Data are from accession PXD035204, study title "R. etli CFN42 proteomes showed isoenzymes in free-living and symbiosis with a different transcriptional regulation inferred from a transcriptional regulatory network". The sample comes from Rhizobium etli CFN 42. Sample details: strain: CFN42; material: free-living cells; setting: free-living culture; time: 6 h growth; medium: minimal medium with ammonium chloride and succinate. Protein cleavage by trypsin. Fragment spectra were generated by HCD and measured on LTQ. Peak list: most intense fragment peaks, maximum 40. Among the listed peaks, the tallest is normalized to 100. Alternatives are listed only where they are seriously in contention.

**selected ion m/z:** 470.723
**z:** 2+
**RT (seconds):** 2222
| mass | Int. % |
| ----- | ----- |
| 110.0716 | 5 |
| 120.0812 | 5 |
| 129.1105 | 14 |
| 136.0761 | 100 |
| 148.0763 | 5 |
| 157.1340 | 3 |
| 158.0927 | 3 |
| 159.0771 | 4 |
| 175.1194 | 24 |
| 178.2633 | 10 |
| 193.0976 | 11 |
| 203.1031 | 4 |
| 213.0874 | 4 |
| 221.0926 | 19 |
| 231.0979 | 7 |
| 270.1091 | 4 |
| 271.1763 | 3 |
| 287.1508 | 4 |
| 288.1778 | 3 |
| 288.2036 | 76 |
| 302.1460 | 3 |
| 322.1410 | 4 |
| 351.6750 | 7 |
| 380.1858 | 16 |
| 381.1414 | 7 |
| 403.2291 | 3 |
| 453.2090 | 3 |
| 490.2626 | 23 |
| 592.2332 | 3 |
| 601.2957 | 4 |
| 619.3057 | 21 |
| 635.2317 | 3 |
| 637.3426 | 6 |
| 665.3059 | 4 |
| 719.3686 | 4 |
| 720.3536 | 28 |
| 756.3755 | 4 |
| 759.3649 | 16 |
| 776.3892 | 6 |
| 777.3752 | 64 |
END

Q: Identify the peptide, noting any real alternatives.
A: YGTESN[+0.9840]IR
Posterior probability: 99%

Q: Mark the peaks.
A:
136.0761 immonium Y
158.0927 y1-NH3
159.0771 int. GT
175.1194 y1
193.0976 a2
203.1031 int. TE-CO
213.0874 int. TE-H2O
221.0926 b2
231.0979 int. TE
271.1763 y2-NH3
288.2036 y2
322.1410 b3
351.6750 y6-H2O^2+
380.1858 y7-H2O^2+
403.2291 y3
490.2626 y4
601.2957 y5-H2O
619.3057 y5
635.2317 b6-H2O
720.3536 y6
759.3649 y7-H2O
777.3752 y7

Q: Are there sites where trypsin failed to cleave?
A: Count: 0.

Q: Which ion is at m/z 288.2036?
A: m/z 288.2036 is identified as y2, representing the last 2 residues (IR), charge 1+.

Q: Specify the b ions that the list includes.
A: b2 and b3.

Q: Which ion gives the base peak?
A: The signal at m/z 136.0761 is annotated immonium Y: the immonium ion of tyrosine.